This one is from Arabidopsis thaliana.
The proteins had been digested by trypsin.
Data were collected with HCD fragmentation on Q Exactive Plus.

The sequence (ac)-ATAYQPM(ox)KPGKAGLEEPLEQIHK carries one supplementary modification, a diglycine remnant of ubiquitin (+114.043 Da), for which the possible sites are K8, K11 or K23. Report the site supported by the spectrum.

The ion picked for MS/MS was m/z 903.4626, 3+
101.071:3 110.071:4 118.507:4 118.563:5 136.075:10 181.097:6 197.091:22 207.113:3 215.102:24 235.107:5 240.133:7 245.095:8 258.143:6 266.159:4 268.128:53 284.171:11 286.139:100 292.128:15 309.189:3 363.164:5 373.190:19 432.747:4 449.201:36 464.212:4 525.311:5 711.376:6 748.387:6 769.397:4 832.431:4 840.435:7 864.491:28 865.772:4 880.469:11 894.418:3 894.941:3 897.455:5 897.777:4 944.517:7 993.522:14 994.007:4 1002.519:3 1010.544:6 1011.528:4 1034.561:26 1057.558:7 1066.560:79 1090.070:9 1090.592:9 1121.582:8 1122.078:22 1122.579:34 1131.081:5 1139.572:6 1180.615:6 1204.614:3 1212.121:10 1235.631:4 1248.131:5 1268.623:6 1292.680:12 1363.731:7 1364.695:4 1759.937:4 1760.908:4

y15^2 at 880.469 and y15 at 1759.937 will fit K11 but will not fit K8. Evidence: y7 at 864.491, y9 at 1122.579 and y11 at 1292.680. Fits K11. Does not fit K23. K11 bears the modification, and the peptide is (ac)-ATAYQPM(ox)KPGK(gg)AGLEEPLEQIHK.

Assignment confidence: 98%
Fragment annotation: 284.171 y2 | 525.311 y4 | 864.491 y7 | 432.747 y7^2 | 1122.579 y9 | 1292.680 y11 | 1363.731 y12 | 1759.937 y15 | 880.469 y15^2 | 944.517 y16^2 | 1066.560 y18^2 | 1212.121 y20^2 | 865.772 y22^3 | 215.102 b2 | 286.139 b3 | 449.201 b4 | 266.159 y2-H2O | 1034.561 y18-CH4SO^2 | 1057.558 y18-H2O^2 | 1121.582 y19-H2O^2 | 1122.078 y19-NH3^2 | 197.091 b2-H2O | 268.128 b3-H2O | 258.143 a3 | 897.455 precursor-H2O^3 | 897.777 precursor-NH3^3 | 207.113 internal AY-CO | 235.107 internal AY | 245.095 internal PM(ox) | 292.128 internal YQ | 363.164 internal AYQ | 373.190 internal PM(ox)K | 464.212 internal TAYQ | 769.397 internal PM(ox)KPGK(gg) | 101.071 imm Q | 110.071 imm H | 136.075 imm Y